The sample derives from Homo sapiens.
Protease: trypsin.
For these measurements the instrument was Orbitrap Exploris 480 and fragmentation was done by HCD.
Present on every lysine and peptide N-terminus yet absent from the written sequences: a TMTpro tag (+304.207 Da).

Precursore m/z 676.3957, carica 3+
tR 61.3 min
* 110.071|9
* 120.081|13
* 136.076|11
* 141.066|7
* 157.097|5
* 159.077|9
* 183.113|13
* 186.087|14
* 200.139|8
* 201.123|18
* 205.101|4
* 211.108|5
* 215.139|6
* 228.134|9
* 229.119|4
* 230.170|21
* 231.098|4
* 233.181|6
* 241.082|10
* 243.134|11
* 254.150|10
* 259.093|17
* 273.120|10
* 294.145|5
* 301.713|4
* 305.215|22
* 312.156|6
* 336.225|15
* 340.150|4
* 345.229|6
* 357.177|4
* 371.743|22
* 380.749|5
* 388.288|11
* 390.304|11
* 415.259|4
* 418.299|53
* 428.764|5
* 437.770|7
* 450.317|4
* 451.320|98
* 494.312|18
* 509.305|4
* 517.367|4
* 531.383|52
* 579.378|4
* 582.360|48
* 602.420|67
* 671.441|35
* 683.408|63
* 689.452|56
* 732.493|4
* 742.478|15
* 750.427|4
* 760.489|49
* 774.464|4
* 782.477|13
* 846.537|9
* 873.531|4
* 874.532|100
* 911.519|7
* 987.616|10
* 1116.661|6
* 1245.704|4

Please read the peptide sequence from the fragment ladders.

Neutral precursor mass: 2026.165 Da, from m/z 676.3957 at charge 3+.

y ions: C-terminus first, starting mass water plus a proton (19.018):
y1 451.320: +432.302 = K(+304.21)
y2 582.360: +131.040 = M
y3 683.408: +101.048 = T
y4 782.477: +99.069 = V
y5 911.519: +129.042 = E
From the end of the y ladder to the whole peptide (MH+): 1115.65 = a stretch that the mass alone does not identify

b ions: N-terminus first, starting mass one proton (1.007):
b1 418.299: +417.292 = L/I with the terminal +304.21
b2 531.383: +113.084 = L/I
b3 602.420: +71.037 = A
b4 689.452: +87.032 = S
b5 760.489: +71.037 = A
b6 874.532: +114.043 = N
b7 987.616: +113.084 = L/I
b8 1116.661: +129.045 = E
b9 1245.704: +129.043 = E

For the matched peptide, LLASANLEEVTMK, the calculated mass is 2026.163 Da. The masses do not tell L from I, so that choice is not read from the ladders.

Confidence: high, 99%
Peak assignments: 451.32 [y1], 582.36 [y2], 683.41 [y3], 782.48 [y4], 911.52 [y5], 418.30 [b1], 531.38 [b2], 602.42 [b3], 689.45 [b4], 760.49 [b5], 874.53 [b6], 987.62 [b7], 1116.66 [b8], 1245.70 [b9], 671.44 [b4-H2O], 742.48 [b5-H2O], 390.30 [a1], 732.49 [a5], 846.54 [a6], 141.07 [int(AS-H2O)], 159.08 [int(AS)], 183.11 [int(VT-H2O)], 186.09 [int(AN)], 200.14 [int(NL-CO)], 201.12 [int(VT)], 211.11 [int(EV-H2O)], 215.14 [int(LE-CO)], 228.13 [int(NL)], 229.12 [int(EV)], 231.10 [int(EE-CO)], 241.08 [int(EE-H2O)], 243.13 [int(LE)], 259.09 [int(EE)], 273.12 [int(SAN)], 357.18 [int(NLE)], 305.22 [intact tag]